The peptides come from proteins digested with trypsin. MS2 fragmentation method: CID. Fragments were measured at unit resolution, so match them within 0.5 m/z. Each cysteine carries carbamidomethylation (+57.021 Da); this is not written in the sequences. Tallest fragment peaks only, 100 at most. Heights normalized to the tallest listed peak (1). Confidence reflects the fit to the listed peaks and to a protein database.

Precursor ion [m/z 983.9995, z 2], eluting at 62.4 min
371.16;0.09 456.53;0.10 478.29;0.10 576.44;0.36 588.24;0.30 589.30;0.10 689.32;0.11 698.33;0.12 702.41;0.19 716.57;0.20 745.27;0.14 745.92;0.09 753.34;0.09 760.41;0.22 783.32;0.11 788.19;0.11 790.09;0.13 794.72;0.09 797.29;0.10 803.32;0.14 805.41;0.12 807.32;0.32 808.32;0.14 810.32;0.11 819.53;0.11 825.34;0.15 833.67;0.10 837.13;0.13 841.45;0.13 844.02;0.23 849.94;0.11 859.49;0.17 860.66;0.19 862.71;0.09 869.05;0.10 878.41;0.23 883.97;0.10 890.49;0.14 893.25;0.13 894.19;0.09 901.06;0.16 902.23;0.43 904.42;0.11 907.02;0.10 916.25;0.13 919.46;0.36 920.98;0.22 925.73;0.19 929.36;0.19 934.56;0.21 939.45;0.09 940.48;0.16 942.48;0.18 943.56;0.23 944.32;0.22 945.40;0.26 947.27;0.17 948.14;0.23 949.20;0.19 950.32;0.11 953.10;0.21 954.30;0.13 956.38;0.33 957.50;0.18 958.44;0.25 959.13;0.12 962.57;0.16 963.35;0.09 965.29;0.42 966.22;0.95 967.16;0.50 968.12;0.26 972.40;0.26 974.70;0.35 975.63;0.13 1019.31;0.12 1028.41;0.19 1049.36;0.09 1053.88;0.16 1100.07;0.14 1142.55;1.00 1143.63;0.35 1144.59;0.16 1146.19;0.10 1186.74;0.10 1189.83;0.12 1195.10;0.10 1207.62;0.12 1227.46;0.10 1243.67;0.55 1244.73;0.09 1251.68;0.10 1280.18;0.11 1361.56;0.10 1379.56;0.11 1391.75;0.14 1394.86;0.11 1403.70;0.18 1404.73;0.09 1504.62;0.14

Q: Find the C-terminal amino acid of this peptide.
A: Arginine, written R.

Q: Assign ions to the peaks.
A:
  576.44 y6
  689.32 y7 +I
  760.41 y8 +A
  859.49 y9 +V
  1142.55 y12 +PEG
  1243.67 y13 +T
  1403.70 y14 +C
  702.41 y14(2+)
  1504.62 y15 +T
  825.34 b7
  1207.62 b11
  1391.75 b13 +AI
  807.32 b7-H2O
  904.42 b8-H2O
  797.29 a7
  974.70 precursor-H2O(2+)
  808.32 b7-H2O+i
  1143.63 y12+i
  1244.73 y13+i
  1404.73 y14+i

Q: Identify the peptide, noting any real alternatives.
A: FTLTTCTPEGVAITAAGTR (confident)

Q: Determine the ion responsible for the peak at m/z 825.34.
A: The identity of the m/z 825.34 peak is b7: the first 7 residues (FTLTTCT), charge 1+.